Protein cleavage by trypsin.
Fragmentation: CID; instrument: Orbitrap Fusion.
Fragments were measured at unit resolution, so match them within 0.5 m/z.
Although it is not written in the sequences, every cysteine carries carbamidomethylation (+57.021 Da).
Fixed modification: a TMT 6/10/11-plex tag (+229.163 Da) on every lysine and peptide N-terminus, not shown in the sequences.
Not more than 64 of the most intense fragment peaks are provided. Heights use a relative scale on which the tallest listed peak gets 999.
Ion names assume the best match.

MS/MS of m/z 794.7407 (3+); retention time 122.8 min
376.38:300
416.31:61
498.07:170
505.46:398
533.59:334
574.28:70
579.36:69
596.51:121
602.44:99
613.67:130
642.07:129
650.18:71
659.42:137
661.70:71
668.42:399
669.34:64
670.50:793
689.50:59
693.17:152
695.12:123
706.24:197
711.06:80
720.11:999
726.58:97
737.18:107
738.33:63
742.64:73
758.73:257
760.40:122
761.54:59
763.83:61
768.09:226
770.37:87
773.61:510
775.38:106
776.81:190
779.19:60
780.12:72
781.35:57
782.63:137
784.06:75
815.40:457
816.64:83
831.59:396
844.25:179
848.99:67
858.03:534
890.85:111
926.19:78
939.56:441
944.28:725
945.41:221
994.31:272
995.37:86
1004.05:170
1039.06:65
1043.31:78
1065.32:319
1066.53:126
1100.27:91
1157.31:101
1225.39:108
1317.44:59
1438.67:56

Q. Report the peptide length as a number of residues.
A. Peptide length = 18 residues.

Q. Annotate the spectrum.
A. y1 376.38, y2 505.46, y3 668.42, y4 815.40, y5 944.28, y8++ 579.36, y9 1317.44, y9++ 659.42, y10++ 695.12, y11++ 776.81, y14++ 890.85, b4 602.44, b5 689.50, b6 760.40, b7 831.59, b8++ 498.07, b9++ 533.59, b10 1225.39, b10++ 613.67, b11++ 642.07, b12++ 670.50, b13 1438.67, b13++ 720.11, b15++ 858.03, b16++ 939.56, b17++ 1004.05, b13-H2O++ 711.06, b14-H2O++ 775.38, b15-H2O++ 848.99, a4 574.28, y3 isotope 669.34, b6 isotope 761.54, y5 isotope 945.41

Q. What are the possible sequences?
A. TASLSAAYACGGVEFYEK
Match probability: 99%

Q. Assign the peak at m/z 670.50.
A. Identity of m/z 670.50: b12++ - the first 12 residues (TASLSAAYACGG), charge 2+.

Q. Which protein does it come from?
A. Transmembrane protein 177 (TMEM177, Q53S58), residues 235 to 252.

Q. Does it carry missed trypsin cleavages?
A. It has none.